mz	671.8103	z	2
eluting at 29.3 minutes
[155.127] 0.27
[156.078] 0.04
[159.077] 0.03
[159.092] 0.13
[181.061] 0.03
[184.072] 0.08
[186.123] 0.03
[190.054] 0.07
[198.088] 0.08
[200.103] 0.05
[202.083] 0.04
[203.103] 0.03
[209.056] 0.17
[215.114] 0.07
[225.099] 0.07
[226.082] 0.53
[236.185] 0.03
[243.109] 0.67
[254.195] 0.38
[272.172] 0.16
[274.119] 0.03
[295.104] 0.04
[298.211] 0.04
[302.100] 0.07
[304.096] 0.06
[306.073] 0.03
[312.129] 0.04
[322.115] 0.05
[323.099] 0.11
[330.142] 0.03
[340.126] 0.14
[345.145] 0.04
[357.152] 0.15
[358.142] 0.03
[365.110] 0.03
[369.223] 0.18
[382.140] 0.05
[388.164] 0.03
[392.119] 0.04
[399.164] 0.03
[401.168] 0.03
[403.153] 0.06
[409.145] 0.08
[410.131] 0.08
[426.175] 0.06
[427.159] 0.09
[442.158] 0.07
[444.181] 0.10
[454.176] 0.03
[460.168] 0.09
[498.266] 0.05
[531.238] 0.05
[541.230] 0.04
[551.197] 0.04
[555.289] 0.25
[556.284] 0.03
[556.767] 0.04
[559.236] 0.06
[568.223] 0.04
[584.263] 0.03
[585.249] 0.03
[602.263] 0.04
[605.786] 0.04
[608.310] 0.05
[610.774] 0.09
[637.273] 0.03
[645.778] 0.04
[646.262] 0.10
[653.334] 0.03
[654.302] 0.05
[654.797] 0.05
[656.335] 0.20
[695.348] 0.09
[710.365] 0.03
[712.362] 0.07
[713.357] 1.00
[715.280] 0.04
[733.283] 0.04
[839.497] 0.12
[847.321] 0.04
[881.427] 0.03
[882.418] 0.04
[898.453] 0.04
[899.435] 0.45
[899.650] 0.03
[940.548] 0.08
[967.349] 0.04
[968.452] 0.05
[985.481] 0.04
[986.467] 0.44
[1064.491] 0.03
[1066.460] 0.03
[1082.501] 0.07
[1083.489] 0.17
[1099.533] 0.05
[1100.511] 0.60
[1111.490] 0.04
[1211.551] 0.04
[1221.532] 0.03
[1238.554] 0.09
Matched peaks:
| m/z | ion |
|---|---|
| 155.127 | y1 |
| 254.195 | y2 |
| 369.223 | y3 |
| 498.266 | y4 |
| 555.289 | y5 |
| 656.335 | y6 |
| 713.357 | y7 |
| 899.435 | y8 |
| 986.467 | y9 |
| 1100.511 | y10 |
| 243.109 | b2 |
| 357.152 | b3 |
| 444.181 | b4 |
| 236.185 | y2-H2O |
| 695.348 | y7-H2O |
| 881.427 | y8-H2O |
| 882.418 | y8-NH3 |
| 968.452 | y9-H2O |
| 1082.501 | y10-H2O |
| 1083.489 | y10-NH3 |
| 1211.551 | y11-NH3 |
| 605.786 | y11-H2O(2+) |
| 225.099 | b2-H2O |
| 226.082 | b2-NH3 |
| 340.126 | b3-NH3 |
| 426.175 | b4-H2O |
| 427.159 | b4-NH3 |
| 215.114 | a2 |
| 159.077 | GT internal |
| 184.072 | NS-H2O internal |
| 202.083 | NS internal |
| 274.119 | SW internal |
| 302.100 | GED internal |
| 312.129 | QNS-H2O internal |
| 330.142 | QNS internal |
| 388.164 | NSW internal |
| 401.168 | GEDV internal |
| 159.092 | immonium W |
Peptide call: NQNSWGTGEDVK(+8.01) - 99%
Modified residues: a heavy SILAC label on K12
Share of listed intensity explained: 67%
Backbone bonds with an ion: 10 of 11
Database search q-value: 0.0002

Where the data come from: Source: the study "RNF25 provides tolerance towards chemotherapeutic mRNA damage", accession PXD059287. Origin (species): Homo sapiens. The study asks how cells tolerate RNA damage caused by the chemotherapeutic nucleoside analogue azacytidine, and identifies RNF25 as a resistance factor and GCN1/GCN2 as mediators of the integrated stress response. Triple-SILAC-labelled HAP1 cells of different genotypes (control AAVS, RNF25, GCN1 or GCN2 knockout) were treated with cytidine or azacytidine for 4 hours. Labels were pooled, and ubiquitylome (diGly) and phosphoproteome enrichments were analysed. Conditions of this sample: strain: HAP1; material: cells; dose: 5 µM; time: 4 hours; extract: diGly (ubiquitin remnant) peptide enrichment. Proteolysis: trypsin. Measured on Q Exactive Plus (HCD).